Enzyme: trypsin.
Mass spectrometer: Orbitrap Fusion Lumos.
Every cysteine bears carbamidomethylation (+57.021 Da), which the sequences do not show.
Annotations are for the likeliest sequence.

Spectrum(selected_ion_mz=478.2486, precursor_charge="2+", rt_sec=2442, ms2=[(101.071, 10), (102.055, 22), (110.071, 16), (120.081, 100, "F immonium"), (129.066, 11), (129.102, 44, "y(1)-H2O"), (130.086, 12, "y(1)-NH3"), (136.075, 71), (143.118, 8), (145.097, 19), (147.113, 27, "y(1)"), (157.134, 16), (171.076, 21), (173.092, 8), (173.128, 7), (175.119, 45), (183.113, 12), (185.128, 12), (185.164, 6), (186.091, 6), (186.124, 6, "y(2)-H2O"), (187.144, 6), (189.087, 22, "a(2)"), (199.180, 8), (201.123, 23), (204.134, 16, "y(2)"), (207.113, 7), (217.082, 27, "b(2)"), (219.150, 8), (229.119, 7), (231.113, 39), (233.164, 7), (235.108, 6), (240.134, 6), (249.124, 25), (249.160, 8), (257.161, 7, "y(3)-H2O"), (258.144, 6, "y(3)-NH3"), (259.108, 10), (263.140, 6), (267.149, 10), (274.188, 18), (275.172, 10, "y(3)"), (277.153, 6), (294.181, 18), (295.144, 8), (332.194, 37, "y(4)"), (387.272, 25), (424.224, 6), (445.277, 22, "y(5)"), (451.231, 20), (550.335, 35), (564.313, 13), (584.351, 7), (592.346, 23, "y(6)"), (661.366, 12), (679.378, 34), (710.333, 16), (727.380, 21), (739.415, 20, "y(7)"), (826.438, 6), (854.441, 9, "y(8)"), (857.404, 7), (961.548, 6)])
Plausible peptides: {"TDFFIGAGK": "firm"}
Theoretical neutral mass: 954.4811 Da
Precursor mass error: +1.6 ppm
Matched intensity: 35%
Backbone bonds with an ion: 8 of 8
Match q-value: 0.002
Observed mass: 954.483 Da